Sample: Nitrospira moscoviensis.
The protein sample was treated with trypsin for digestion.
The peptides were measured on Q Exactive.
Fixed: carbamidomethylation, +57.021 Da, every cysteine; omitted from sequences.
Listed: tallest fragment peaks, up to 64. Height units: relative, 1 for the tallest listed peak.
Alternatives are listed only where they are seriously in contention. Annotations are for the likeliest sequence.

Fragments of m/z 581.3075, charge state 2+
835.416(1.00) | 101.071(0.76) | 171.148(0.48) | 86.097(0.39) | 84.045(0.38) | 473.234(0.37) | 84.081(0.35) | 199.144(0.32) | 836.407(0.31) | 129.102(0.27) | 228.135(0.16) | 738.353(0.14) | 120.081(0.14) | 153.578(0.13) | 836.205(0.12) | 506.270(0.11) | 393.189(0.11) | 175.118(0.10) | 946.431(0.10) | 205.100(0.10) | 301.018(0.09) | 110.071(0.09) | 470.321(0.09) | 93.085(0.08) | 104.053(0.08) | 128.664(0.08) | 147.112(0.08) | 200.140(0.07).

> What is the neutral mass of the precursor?
The calculation (m/z − 1.00728) × 2 returns 1160.600 Da.

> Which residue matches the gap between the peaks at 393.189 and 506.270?
The distance between the peaks is 113.081, which fits the residue mass of leucine or isoleucine (L/I), 113.084.

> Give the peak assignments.
175.118 y1; 393.189 y3; 506.270 y4; 738.353 y6; 835.416 y7; 199.144 b2; 946.431 y8-NH3; 473.234 y8-H2O 2+; 171.148 a2; 200.140 int. VQ-CO; 228.135 int. VQ; 84.045 Imm-Q-NH3; 86.097 Imm-L/I; 101.071 Imm-Q; 104.053 Imm-M

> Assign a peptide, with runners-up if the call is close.
VVQPMTLMSR
ID confidence: very strong, 99%

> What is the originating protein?
N-acetyltransferase domain-containing protein (NITMOv2_1961, A0A0K2GBQ2), residues 260 to 269.

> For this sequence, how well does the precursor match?
Calculated m/z 581.3096 implies an error of -3.6 ppm.

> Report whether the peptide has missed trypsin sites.
No missed sites.

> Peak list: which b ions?
b2.